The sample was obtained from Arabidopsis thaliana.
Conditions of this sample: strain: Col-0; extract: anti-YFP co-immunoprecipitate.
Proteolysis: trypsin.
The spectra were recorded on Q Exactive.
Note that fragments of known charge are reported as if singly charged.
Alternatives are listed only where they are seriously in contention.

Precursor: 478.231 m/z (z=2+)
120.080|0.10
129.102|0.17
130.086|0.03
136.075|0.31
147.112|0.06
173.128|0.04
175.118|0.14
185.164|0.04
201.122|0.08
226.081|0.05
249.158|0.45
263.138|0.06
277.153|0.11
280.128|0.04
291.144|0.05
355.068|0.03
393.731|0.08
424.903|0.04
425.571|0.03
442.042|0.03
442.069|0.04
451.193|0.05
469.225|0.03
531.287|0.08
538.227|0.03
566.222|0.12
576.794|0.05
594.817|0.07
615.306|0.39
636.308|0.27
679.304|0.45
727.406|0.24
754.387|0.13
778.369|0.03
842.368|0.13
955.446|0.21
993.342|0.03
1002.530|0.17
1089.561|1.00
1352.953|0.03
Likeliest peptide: LYLDEM(ox)R, secure
Mods: oxidation on M6; Calculated mass: 954.4481 Da; Matched intensity: 44%; Neutral mass: 954.447 Da; Stretches of unproven order: E5-M6
Peak identities:
- 136.075: imm. Y
- 175.118: y1
- 249.158: a2
- 277.153: b2
- 451.193: y3
- 469.225: parent-H2O²⁺
- 566.222: y4
- 615.306: y5-CH4SO
- 679.304: y5
- 778.369: y6-CH4SO
- 842.368: y6
- 955.446: parent